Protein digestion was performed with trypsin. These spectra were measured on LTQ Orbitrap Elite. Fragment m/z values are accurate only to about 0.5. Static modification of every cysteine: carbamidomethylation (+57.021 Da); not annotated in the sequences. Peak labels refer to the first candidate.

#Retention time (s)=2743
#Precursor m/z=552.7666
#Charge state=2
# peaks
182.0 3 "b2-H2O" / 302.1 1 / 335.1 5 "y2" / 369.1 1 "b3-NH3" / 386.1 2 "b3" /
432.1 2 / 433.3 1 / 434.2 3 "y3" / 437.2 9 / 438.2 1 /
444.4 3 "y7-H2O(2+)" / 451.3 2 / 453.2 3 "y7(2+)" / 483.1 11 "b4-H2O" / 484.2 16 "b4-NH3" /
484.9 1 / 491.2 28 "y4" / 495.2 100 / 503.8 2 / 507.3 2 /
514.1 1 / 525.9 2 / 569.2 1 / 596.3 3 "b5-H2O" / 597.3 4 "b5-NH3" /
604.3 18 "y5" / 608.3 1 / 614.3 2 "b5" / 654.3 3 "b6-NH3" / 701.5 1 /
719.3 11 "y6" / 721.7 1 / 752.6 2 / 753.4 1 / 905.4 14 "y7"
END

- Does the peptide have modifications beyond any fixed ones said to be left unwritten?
  Nope.

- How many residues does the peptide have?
  It contains 9 residues.

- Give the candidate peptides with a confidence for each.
  QAWDLGVCR
Chance of being right: 99%

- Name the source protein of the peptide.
  E3 ubiquitin-protein ligase TRIM21 (Trim21, D4ACF2, Rattus norvegicus), residues 365 to 373.